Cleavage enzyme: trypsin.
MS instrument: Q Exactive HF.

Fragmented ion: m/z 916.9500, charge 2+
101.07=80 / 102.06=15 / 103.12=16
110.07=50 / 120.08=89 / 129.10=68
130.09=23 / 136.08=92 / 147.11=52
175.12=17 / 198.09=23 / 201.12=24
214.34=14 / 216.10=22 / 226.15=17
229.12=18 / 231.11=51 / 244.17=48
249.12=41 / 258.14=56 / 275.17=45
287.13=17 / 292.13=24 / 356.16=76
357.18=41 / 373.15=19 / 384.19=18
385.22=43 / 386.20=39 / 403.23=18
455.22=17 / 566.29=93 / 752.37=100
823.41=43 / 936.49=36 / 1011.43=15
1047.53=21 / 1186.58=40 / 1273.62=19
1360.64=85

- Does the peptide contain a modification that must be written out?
  No modification to report.

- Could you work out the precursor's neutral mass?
  The calculation (m/z − 1.00728) × 2 returns 1831.885 Da.

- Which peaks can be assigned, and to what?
  imm(Q) at 101.07, y1-H2O at 129.10, y1-NH3 at 130.09, imm(Y) at 136.08, y1 at 147.11, internal SQ-H2O at 198.09, internal SQ at 216.10, y2-NH3 at 258.14, y2 at 275.17, b3 at 287.13, internal YQ at 292.13, b4-H2O at 356.16, y3-H2O at 385.22, y3-NH3 at 386.20, y3 at 403.23, b5-H2O at 455.22, y4 at 566.29, y5 at 752.37, y6 at 823.41, y7 at 936.49, y9 at 1186.58, y10 at 1273.62, y11 at 1360.64

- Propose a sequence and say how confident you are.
  ASQSVSSSYLAWYQQK
ID confidence: very high, 99%

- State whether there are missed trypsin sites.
  None.

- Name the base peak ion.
  The peak at m/z 752.37 is assigned to y5, which represents the last 5 residues (WYQQK), charge 1+.